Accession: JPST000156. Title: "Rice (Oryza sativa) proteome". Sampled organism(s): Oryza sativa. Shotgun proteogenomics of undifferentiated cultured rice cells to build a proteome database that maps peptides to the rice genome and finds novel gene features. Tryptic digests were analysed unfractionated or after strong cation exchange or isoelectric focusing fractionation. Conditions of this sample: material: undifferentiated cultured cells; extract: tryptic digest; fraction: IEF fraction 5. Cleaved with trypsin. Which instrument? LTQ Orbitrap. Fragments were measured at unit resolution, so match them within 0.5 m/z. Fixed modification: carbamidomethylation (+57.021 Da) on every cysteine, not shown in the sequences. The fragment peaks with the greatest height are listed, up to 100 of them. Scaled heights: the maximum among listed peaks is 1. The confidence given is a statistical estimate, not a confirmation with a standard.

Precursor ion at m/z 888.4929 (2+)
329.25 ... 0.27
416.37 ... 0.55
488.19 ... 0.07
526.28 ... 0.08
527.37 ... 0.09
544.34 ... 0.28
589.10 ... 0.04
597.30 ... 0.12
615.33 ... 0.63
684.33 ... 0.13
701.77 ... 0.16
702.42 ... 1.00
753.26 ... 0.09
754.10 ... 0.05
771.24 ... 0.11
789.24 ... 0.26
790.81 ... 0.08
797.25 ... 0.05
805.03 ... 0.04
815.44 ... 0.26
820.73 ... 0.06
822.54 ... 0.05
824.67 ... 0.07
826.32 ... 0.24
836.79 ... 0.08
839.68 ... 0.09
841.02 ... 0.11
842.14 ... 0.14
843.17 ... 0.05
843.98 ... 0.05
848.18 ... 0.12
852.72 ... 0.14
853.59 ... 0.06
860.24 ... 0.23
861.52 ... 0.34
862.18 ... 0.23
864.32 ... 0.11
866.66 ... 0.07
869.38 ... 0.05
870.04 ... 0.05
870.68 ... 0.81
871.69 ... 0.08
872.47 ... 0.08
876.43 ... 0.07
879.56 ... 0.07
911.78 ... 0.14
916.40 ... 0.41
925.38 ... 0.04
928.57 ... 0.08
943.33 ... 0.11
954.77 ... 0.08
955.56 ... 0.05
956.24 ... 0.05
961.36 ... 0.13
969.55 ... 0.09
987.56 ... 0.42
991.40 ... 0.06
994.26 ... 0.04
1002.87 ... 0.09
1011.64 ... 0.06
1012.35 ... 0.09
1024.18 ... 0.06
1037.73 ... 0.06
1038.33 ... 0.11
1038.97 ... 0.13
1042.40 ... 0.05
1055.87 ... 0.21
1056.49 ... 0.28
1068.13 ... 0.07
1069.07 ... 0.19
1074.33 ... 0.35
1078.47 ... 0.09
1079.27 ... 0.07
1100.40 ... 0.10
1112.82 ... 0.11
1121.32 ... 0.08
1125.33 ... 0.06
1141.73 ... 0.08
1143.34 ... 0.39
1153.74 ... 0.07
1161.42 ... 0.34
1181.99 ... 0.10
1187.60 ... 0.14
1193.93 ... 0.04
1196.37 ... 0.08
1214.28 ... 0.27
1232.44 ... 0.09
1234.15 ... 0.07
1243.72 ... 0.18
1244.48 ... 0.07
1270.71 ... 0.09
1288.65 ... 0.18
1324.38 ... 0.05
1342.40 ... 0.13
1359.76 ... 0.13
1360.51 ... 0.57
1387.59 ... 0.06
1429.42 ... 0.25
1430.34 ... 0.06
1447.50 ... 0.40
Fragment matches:
- 329.25: y3 +PGR
- 416.37: y4 +S
- 544.34: y5 +Q
- 615.33: y6 +A
- 702.42: y7 +S
- 815.44: y8 +L
- 916.40: y9 +T
- 987.56: y10 +A
- 1100.40: y11 +L
- 1187.60: y12 +S
- 1288.65: y13 +T
- 1387.59: y14 +V
- 824.67: y16++ +FL
- 488.19: b4
- 589.10: b5 +T
- 789.24: b7 +SL
- 961.36: b9 +AT
- 1161.42: b11 +LS
- 1360.51: b13 +AQ
- 526.28: y5-H2O
- 597.30: y6-H2O
- 684.33: y7-H2O
- 797.25: y8-H2O
- 969.55: y10-H2O
- 1270.71: y13-H2O
- 1056.49: b10-H2O
- 879.56: prec-H2O++
Candidates:
* QFLVTSLATLSAQSPGR [near certain, 99%]
Elemental formula: C78H130N22O25
Precursor mass error: +7.6 ppm
Share of listed intensity explained: 43%
Bonds covered: 13 of 16
Protein: Importin-alpha re-exporter (P0708G02.9, Q9LI34)
Protein positions: 938-954
Observed mass: 1774.971 Da